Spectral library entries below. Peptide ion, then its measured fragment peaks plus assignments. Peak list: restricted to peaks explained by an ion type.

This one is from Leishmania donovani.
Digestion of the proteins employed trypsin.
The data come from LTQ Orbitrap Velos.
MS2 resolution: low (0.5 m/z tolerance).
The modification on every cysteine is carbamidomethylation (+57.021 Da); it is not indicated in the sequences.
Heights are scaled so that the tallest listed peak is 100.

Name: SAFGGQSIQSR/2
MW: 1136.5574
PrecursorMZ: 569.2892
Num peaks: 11
175.11 35 y1
262.17 46 y2
288.14 19 b3-H2O
363.07 33 b4
372.24 28 y3-H2O
390.22 94 y3
503.38 58 y4
590.37 100 y5
775.47 84 y7
832.45 92 y8
979.44 19 y9
How sure: 99%

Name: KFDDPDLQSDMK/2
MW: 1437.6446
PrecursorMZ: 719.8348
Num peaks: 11
276.10 6 b2
506.28 55 b4
608.29 9 y5
819.39 7 y7-NH3
831.47 8 b7
933.46 100 y8
1031.55 8 y9-NH3
1048.54 17 y9
1161.56 31 b10
1292.55 15 b11
1310.65 8 y11
How sure: 99%

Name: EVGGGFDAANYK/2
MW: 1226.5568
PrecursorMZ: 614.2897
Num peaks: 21
201.03 13 a2
211.03 19 b2-H2O
229.09 11 b2
268.04 15 b3-H2O
372.26 8 a5
382.13 43 b5-H2O
424.26 35 y3
495.20 58 y4
500.20 8 y10++
529.25 22 b6-H2O
566.29 20 y5
644.28 45 b7-H2O
681.23 100 y6
682.33 10 y6 13C
715.30 23 b8-H2O
786.37 13 b9-H2O
828.38 40 y7
885.37 19 y8
924.43 8 y9-H2O
999.46 78 y10
1063.46 20 b11-H2O
How sure: 99%

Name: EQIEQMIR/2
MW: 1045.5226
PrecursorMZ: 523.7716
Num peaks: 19
175.11 42 y1
240.02 41 b2-H2O
258.07 11 b2
271.11 4 y2-NH3
288.22 37 y2
371.22 14 b3
419.19 88 y3
482.17 43 b4-H2O
530.25 10 y4-NH3
547.27 100 y4
610.23 32 b5-H2O
658.36 23 y5-H2O
676.33 92 y5
741.30 50 b6-H2O
772.36 5 y6-NH3
789.39 45 y6
790.39 5 y6 13C
854.44 44 b7-H2O
872.45 3 b7
How sure: 99%